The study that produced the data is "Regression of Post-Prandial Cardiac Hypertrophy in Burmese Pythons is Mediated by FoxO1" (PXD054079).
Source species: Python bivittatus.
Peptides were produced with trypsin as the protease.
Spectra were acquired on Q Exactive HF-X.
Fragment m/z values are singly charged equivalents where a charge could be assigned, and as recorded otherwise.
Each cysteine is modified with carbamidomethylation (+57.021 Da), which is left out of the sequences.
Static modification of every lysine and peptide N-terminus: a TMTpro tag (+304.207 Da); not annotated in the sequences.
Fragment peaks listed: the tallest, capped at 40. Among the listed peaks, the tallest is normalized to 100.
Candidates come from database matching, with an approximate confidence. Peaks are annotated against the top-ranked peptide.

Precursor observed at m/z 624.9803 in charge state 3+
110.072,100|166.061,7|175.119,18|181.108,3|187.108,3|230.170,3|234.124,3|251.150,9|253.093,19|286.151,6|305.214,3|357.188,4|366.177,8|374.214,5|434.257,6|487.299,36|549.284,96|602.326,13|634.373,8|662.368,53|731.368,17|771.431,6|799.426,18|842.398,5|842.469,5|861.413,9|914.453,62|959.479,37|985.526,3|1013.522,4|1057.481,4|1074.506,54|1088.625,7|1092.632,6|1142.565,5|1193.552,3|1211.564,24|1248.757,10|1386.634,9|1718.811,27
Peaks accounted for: y1 +R (175.119), y3 +AQ (374.214), y4 +L (487.299), y5 +D (602.326), y6 +E (731.368), y8 +VE (959.479), y9 +D (1074.506), y10 +H (1211.564), b1 +E (434.257), b2 +D (549.284), b3 +I (662.368), b4 +H (799.426), b5 +D (914.453), b6 +V (1013.522), b7 +E (1142.565), b9 +ED (1386.634), y2-NH3 (286.151), y3-NH3 (357.188), y7-H2O (842.398), y9-NH3 (1057.481), y10-H2O (1193.552), a3 (634.373), a4 (771.431), a6 (985.526), internal IH (251.150), internal HD (253.093), internal DIH (366.177), Imm-H (110.072), whole tag (305.214)
Suggested sequence: EDIHDVEEDLAQR
Est. probability: 0.99
Alternative assignments: none in contention
Theoretical neutral mass: 1871.9186 Da
Matched intensity: 88%
Protein match: Gamma-adducin-like isoform X1 (LOC103050853, A0A9F2WI48)
Residues: 98-110
Taxon: Python bivittatus
Measured neutral mass: 1871.919 Da
Residues whose order the peaks leave open: A11-Q12